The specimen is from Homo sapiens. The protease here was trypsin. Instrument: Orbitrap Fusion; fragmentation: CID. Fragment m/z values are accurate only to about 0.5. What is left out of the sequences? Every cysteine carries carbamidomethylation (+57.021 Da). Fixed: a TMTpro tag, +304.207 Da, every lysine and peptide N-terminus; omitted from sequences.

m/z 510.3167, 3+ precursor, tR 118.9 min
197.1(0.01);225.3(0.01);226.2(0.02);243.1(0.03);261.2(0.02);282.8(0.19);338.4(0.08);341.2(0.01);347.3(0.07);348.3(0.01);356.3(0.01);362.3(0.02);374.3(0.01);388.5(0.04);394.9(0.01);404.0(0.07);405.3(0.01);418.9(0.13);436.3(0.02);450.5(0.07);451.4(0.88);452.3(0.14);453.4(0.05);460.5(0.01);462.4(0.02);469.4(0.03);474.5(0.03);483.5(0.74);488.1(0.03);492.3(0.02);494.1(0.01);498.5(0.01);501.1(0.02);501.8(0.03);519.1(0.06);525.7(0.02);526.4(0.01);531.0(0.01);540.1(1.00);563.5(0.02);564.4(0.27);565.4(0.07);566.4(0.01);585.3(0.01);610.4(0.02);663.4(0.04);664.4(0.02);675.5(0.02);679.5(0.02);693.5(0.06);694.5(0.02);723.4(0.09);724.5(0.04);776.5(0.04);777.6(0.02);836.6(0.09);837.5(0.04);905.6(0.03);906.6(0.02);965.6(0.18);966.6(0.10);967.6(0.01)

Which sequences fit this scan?
FISANQLK
Assignment confidence: high, 99%
Other candidates: -

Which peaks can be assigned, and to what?
ion	m/z
y2(2+)	282.8
b4(2+)	362.3
y4(2+)	404.0
y1	451.4
b6(2+)	483.5
b7(2+)	540.1
y2	564.4
b2	565.4
b2 13C	566.4
b4	723.4
b4 13C	724.5
b5	837.5
b6	965.6
b6 13C	966.6

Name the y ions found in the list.
y1, y2 and y4.